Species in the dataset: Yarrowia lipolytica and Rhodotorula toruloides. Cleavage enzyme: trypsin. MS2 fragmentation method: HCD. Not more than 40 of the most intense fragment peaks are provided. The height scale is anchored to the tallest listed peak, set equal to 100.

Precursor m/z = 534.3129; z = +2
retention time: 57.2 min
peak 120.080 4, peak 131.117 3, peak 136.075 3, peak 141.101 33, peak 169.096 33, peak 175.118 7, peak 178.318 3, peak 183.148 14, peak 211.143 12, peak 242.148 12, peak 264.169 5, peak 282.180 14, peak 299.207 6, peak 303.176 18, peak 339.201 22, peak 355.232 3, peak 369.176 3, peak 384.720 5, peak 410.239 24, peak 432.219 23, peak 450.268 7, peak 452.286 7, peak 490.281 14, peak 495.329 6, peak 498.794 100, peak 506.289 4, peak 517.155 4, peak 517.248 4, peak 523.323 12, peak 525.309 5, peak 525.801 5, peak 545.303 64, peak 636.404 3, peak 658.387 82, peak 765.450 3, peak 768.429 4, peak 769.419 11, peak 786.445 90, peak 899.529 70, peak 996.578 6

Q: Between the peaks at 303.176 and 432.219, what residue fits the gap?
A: The match is glutamate (E): gap 129.043, residue mass 129.043.

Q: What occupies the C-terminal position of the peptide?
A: Arginine, symbol R.

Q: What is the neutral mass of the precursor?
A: M = (m/z − 1.00728) × 2 = 1066.611 Da.

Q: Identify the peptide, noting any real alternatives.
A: {"APLQILEGAR": "99%"}

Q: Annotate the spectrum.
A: 175.118 -> y1; 303.176 -> y3; 432.219 -> y4; 545.303 -> y5; 658.387 -> y6; 786.445 -> y7; 899.529 -> y8; 450.268 -> y8^2; 996.578 -> y9; 498.794 -> y9^2; 169.096 -> b2; 282.180 -> b3; 410.239 -> b4; 523.323 -> b5; 636.404 -> b6; 765.450 -> b7; 768.429 -> y7-18; 769.419 -> y7-17; 384.720 -> y7-18^2; 490.281 -> y9-17^2; 264.169 -> b3-18; 141.101 -> a2; 495.329 -> a5; 525.309 -> precursor-18^2; 525.801 -> precursor-17^2; 183.148 -> internal PL-28; 211.143 -> internal PL; 242.148 -> internal LQ; 339.201 -> internal PLQ; 355.232 -> internal LQI; 452.286 -> internal PLQI

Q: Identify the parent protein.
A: Mitogen-activated protein kinase organizer 1 (Rt10032_c11g4535, A0A511KJG3, Rhodotorula toruloides), residues 138 to 147 (not unique: other genes encoding it, 1).

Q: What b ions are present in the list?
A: b2, b3, b4, b5, b6 and b7.

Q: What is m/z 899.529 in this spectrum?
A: The ion at m/z 899.529 is y8, corresponding to the last 8 residues (LQILEGAR), charge 1+.